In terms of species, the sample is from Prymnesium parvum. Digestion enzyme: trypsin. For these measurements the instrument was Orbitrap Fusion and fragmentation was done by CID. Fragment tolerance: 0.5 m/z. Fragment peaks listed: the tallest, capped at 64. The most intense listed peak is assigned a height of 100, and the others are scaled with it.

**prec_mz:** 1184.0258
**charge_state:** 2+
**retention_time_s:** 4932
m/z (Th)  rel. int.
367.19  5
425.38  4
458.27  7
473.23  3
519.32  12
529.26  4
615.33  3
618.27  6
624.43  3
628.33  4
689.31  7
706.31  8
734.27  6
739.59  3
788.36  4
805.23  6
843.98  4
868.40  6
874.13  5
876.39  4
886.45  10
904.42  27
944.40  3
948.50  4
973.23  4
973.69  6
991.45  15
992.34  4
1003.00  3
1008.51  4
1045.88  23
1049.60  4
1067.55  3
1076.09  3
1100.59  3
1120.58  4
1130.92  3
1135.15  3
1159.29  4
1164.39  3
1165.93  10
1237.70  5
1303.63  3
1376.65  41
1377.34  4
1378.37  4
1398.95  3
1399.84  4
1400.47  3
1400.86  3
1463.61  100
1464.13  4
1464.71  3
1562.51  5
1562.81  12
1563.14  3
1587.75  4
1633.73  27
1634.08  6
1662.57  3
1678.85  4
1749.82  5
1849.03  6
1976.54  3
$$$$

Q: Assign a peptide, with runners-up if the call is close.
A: FEPTC(cam)VAVSPDDTC(cam)VAVGATDR (almost certain, 99%)

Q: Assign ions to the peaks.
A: 519.32 [y5]; 618.27 [y6]; 689.31 [y7]; 948.50 [y9]; 1049.60 [y10]; 1376.65 [y13]; 1463.61 [y14]; 1562.81 [y15]; 1633.73 [y16]; 1045.88 [y20 2+]; 734.27 [b6]; 805.23 [b7]; 904.42 [b8]; 991.45 [b9]; 1678.85 [b15]; 1749.82 [b16]; 886.45 [b8-H2O]; 706.31 [a6]; 876.39 [a8]; 992.34 [b9 M+1]